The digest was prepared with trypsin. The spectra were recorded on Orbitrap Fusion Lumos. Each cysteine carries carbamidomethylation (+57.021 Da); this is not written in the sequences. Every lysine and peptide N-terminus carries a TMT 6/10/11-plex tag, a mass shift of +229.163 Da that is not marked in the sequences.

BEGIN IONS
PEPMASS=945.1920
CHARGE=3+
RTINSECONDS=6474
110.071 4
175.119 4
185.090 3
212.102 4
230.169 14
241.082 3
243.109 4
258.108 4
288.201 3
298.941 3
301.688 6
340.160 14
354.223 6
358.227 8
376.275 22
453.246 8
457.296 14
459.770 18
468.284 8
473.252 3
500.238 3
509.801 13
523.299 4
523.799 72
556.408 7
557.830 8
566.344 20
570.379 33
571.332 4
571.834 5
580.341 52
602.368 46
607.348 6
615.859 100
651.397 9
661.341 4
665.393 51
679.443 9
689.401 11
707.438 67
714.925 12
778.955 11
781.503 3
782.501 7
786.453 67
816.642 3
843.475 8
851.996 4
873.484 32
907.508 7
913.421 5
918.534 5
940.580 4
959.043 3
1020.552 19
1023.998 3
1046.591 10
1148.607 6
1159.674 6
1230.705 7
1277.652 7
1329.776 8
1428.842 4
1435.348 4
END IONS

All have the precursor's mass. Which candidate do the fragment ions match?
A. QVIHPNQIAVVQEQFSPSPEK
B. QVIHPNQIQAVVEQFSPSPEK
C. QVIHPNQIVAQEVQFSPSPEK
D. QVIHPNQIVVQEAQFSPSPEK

QVIHPNQIAVVQEQFSPSPEK, listed as A.

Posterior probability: 0.99
Ion assignments: 110.071 (H immonium), 185.090 (int(SP)), 212.102 (int(PN)), 230.169 (tag ion), 243.109 (int(NQ)), 258.108 (int(QE)), 301.688 (y3^2), 340.160 (int(PNQ)), 354.223 (b4^2), 358.227 (b1), 376.275 (y1), 453.246 (int(PNQI)), 457.296 (b2), 459.770 (b6^2), 523.799 (b7^2), 570.379 (b3), 571.332 (b8-H2O^2), 571.834 (b8-H2O^2 13C), 580.341 (b8^2), 602.368 (y3), 607.348 (b9-NH3^2), 615.859 (b9^2), 665.393 (b10^2), 679.443 (a4), 689.401 (y4), 707.438 (b4), 714.925 (b11^2), 778.955 (b12^2), 786.453 (y5), 843.475 (b13^2), 873.484 (y6), 907.508 (b14^2), 918.534 (b6), 1020.552 (y7), 1046.591 (b7), 1148.607 (y8), 1159.674 (b8), 1230.705 (b9), 1277.652 (y9), 1329.776 (b10), 1428.842 (b11)